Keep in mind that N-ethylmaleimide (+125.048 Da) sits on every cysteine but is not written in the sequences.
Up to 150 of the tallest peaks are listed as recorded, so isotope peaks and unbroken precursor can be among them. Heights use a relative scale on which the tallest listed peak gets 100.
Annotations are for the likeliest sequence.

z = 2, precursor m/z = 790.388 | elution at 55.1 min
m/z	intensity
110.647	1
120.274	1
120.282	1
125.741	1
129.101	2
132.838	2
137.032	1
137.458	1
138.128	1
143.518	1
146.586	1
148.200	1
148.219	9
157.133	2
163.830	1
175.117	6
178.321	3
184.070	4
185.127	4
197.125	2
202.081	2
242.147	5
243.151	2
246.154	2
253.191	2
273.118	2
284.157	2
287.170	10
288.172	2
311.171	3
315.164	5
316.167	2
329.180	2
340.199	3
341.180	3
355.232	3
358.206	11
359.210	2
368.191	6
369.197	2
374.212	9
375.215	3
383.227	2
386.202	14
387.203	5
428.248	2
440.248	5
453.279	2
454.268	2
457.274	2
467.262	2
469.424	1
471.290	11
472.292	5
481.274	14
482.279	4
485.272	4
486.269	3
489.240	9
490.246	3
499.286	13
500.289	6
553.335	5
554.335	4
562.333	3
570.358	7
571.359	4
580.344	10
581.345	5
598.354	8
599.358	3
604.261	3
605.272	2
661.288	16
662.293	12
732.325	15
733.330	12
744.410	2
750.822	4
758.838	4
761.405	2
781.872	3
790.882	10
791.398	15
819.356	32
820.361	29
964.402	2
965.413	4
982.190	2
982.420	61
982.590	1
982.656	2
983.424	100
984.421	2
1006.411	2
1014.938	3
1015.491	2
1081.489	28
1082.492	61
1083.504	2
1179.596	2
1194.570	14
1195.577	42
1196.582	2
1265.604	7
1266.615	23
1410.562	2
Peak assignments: 157.133 is int. LA-CO | 175.117 is y1 | 184.070 is b3-H2O | 185.127 is int. LA | 202.081 is b3 | 242.147 is int. GLA | 243.151 is int. GLA iso1 | 246.154 is y2 | 287.170 is a4 | 288.172 is a4 iso1 | 315.164 is b4 | 316.167 is b4 iso1 | 329.180 is int. SGLA | 355.232 is int. GLAL | 358.206 is a5 | 359.210 is a5 iso1 | 368.191 is b5-H2O | 369.197 is b5-H2O iso1 | 374.212 is y3 | 375.215 is y3 iso1 | 386.202 is b5 | 387.203 is b5 iso1 | 471.290 is a6 | 472.292 is a6 iso1 | 481.274 is b6-H2O | 482.279 is b6-H2O iso1 | 489.240 is y4 | 490.246 is y4 iso1 | 499.286 is b6 | 500.289 is b6 iso1 | 570.358 is a7 | 571.359 is a7 iso1 | 580.344 is b7-H2O | 581.345 is b7-H2O iso1 | 598.354 is b7 | 599.358 is b7 iso1 | 604.261 is y5 | 661.288 is y6 | 662.293 is y6 iso1 | 732.325 is y7 | 733.330 is y7 iso1 | 781.872 is prec-NH3++ | 819.356 is y8 | 820.361 is y8 iso1 | 964.402 is y9-H2O | 982.420 is y9 | 1081.489 is y10 | 1194.570 is y11 | 1265.604 is y12
First choice: GSGLALVYSAGDDQAR
Estimated confidence: confident, 99%
Modifications: none | Chemical formula: C66H106N20O25 | Calculated monoisotopic mass: 1578.7638 Da | Matched intensity: 54% | Bonds covered: 13 of 15 | Observed mass: 1578.761 Da

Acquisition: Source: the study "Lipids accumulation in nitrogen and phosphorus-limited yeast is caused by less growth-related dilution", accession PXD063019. Organisms in this study: Yarrowia lipolytica and Rhodotorula toruloides. Sample conditions: strain: IFO0880; material: cells; method: label-free data-dependent acquisition, Orbitrap Fusion Lumos. Peptides were generated by digestion with trypsin. The method of fragmentation was HCD.